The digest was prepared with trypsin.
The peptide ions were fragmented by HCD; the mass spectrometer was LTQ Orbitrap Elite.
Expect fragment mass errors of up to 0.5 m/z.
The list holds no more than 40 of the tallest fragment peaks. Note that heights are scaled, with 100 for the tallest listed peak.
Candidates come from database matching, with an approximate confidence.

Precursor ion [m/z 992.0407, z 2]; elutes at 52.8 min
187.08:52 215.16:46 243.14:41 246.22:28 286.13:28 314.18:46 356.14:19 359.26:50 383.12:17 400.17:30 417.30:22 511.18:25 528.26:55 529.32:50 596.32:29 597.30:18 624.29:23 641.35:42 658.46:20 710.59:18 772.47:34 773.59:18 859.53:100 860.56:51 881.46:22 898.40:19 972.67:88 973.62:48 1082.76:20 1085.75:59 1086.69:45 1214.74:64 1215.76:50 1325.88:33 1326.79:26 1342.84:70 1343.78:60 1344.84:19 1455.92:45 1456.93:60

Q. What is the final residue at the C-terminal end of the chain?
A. Lysine, i.e. K.

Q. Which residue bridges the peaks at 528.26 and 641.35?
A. The match is leucine or isoleucine (L/I): gap 113.09, residue mass 113.08.

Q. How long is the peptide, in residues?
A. 18 residues long.

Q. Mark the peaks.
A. 859.53 y8+; 972.67 y9+; 1342.84 y12+; 1214.74 y11+; 1343.78 y12+ 13C; 1085.75 y10+; 528.26 b5+; 187.08 a2+; 860.56 y8+ 13C; 359.26 y3+; 1215.76 y11+ 13C; 973.62 y9+ 13C; 215.16 b2+; 1455.92 y13+; 1086.69 y10+ 13C; 641.35 b6+; 772.47 y7+; 400.17 b4+; 286.13 b3+; 246.22 y2+; 511.18 b5-NH3+; 624.29 b6-NH3+; 881.46 b8-NH3+; 658.46 y6+; 898.40 b8+; 773.59 y7+ 13C; 383.12 b4-NH3+

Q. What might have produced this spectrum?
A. DVANQLQELLSNEGILVK - 0.99

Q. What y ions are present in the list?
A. y2, y3, y6, y7, y8, y9, y10, y11, y12 and y13.

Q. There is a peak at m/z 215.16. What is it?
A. It is b2+ at m/z 215.16: the first 2 residues (DV), charge 1+.

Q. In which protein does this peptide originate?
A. Homing endonuclease LAGLIDADG domain-containing protein (Ccel_1461, B8I1Y9, Ruminiclostridium cellulolyticum), residues 14 to 31.